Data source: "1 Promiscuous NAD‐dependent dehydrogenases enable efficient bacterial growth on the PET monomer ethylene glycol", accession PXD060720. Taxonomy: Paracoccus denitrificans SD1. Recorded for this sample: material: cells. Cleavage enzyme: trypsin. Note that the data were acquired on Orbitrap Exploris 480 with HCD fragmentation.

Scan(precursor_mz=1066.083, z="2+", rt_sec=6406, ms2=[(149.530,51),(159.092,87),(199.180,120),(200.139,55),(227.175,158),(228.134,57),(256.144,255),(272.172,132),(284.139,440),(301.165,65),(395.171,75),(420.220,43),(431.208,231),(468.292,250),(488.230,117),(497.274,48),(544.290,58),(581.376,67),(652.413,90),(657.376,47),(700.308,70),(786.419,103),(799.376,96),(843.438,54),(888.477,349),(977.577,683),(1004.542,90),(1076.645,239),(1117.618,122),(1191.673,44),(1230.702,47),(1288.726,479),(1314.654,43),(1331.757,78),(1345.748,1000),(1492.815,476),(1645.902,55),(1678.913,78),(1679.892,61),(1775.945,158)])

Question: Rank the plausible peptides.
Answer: LLEPWFGPDVPVEALPVPR
Confidence in the match: firm
Not ruled out: nothing close

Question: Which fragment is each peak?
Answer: 159.092 is W immonium | 199.180 is a2 | 227.175 is b2 | 256.144 is int(PW-CO) | 272.172 is y2 | 284.139 is int(PW) | 431.208 is int(PWF) | 468.292 is y4 | 488.230 is int(PWFG) | 581.376 is y5 | 652.413 is y6 | 700.308 is int(PWFGPD) | 786.419 is b6 | 843.438 is b7 | 888.477 is y16++ | 977.577 is y9 | 1076.645 is y10 | 1191.673 is y11 | 1288.726 is y12 | 1345.748 is y13 | 1492.815 is y14 | 1775.945 is y16

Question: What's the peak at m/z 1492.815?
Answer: The peak at m/z 1492.815 comes from y14, that is, the last 14 residues (FGPDVPVEALPVPR), charge 1+.

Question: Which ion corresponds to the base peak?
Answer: The peak at m/z 1345.748 is assigned to y13, which represents the last 13 residues (GPDVPVEALPVPR), charge 1+.